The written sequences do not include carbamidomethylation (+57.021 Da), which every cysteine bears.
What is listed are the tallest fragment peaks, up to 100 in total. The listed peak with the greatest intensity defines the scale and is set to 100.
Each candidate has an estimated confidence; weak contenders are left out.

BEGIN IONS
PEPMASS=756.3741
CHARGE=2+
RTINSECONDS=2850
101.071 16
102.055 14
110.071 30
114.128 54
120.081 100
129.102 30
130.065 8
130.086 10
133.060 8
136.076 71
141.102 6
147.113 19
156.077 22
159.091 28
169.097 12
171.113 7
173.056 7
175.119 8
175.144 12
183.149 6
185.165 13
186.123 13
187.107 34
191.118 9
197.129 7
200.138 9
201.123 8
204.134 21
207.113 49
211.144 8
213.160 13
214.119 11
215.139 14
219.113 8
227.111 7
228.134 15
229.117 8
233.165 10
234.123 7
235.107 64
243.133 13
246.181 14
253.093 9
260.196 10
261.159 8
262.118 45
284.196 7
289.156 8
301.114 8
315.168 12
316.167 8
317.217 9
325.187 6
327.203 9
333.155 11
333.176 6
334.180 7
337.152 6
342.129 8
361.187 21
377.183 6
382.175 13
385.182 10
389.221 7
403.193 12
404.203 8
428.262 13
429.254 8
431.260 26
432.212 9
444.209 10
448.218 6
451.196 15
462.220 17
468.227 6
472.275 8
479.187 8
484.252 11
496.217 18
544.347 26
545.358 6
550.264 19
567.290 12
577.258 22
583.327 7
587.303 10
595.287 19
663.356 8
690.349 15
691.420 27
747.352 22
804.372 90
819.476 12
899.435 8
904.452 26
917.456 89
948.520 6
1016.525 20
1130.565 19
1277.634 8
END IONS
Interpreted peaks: 147.113 y1 | 204.134 y2 | 333.176 y3 | 462.220 y4 | 747.352 y7 | 804.372 y8 | 917.456 y9 | 1016.525 y10 | 1130.565 y11 | 1277.634 y12 | 235.107 b2 | 382.175 b3 | 496.217 b4 | 595.287 b5 | 129.102 y1-H2O | 130.086 y1-NH3 | 186.123 y2-H2O | 187.107 y2-NH3 | 315.168 y3-H2O | 444.209 y4-H2O | 479.187 b4-NH3 | 207.113 a2 | 468.227 a4 | 567.290 a5 | 171.113 int. LG | 185.165 int. VL-CO | 191.118 int. AF-CO | 201.123 int. LD-CO | 213.160 int. VL | 214.119 int. NV | 219.113 int. AF | 228.134 int. LGG | 229.117 int. LD | 234.123 int. FN-CO | 262.118 int. FN | 327.203 int. NVL | 333.155 int. AFN | 361.187 int. FNV | 102.055 imm E | 120.081 imm F | 136.076 imm Y
Match: YAFNVLGGLDEEGK (almost certain)
Theoretical neutral mass: 1510.7304 Da
Mass error: +2.2 ppm
Share of listed intensity explained: 57%
Cleavages seen: 10 of 13
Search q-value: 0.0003
Protein match: Proteasome subunit beta type-1 (PBF1, P42742)
Protein's organism: Arabidopsis thaliana
Precursor neutral mass: 1510.734 Da
Cleavage: one end was not made by the enzyme
Residues whose order the peaks leave open: Y1-A2, G8-D10

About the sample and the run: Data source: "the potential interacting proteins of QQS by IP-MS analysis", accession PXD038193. Material from Arabidopsis thaliana was analysed. Sample details: material: anthers; time: flower stage 12-15; genotype: wild type; extract: anti-FLAG immunoprecipitation. Enzyme: trypsin. Acquired on LTQ with HCD.